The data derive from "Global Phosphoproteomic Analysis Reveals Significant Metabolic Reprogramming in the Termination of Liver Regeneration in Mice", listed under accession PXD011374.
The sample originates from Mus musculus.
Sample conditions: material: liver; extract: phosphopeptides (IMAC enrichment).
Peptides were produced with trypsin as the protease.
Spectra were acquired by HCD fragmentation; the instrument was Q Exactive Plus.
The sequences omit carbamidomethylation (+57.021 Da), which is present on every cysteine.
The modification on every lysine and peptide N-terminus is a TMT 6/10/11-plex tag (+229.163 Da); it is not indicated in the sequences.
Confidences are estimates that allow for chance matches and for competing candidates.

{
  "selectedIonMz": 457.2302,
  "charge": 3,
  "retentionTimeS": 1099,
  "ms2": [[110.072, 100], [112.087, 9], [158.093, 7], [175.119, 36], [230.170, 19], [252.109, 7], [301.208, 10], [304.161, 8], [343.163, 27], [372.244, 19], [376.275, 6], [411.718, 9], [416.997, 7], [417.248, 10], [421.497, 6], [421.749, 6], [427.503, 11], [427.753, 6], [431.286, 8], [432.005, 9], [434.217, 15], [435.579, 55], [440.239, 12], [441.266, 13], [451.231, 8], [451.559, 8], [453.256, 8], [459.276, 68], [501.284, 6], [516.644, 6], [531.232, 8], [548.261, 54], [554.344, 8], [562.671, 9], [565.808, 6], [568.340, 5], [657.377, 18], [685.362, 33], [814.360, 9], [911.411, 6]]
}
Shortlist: {"AASPEHNCVR": "90%"}
Modifications: only the fixed ones | Molecular formula: C53[13C]4H93N18[15N]O18S | Calculated monoisotopic mass: 1368.6771 Da | Intensity explained: 65% | Backbone bonds with an ion: 8 of 9 | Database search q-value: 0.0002 | From protein: Acyl-coenzyme A synthetase ACSM5, mitochondrial (Acsm5, Q8BGA8) | Residues: 208-217 | Neutral mass: 1368.669 Da
Assignments:
y1+ 175.119
y3+ 434.217
y4+ 548.261
y5++ 343.163
y6+ 814.360
y7+ 911.411
b1+ 301.208
b2+ 372.244
b3+ 459.276
b6++ 411.718
y1-NH3+ 158.093
y4-NH3+ 531.232
b3-H2O+ 441.266
a3+ 431.286
prec-H2O+++ 451.231
prec-NH3+++ 451.559
int. HN 252.109
imm H 110.072
imm R-NH3 112.087
intact tag 230.170